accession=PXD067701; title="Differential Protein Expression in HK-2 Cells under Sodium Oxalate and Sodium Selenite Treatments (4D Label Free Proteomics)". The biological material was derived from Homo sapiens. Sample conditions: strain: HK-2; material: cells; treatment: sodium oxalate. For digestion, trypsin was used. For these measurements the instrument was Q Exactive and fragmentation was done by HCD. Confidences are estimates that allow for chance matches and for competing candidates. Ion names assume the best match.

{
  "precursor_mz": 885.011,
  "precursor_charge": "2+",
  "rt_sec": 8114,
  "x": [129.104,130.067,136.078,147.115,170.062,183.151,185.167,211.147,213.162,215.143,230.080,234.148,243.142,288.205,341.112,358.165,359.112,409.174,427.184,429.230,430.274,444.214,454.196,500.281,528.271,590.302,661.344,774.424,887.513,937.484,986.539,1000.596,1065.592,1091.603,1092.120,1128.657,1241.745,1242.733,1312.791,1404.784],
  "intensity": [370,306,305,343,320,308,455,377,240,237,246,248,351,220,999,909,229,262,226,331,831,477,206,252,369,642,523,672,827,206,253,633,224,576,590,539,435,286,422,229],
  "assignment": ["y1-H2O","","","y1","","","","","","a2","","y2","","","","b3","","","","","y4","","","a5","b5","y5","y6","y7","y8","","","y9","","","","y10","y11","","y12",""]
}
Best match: LEDVALQILLAC[+57.0215]PVSK
Posterior probability: 0.99
Mods: carbamidomethylation on C12 | Monoisotopic mass: 1767.9805 Da | Bond coverage: 12 of 15 | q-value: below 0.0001 | Measured neutral mass: 1768.007 Da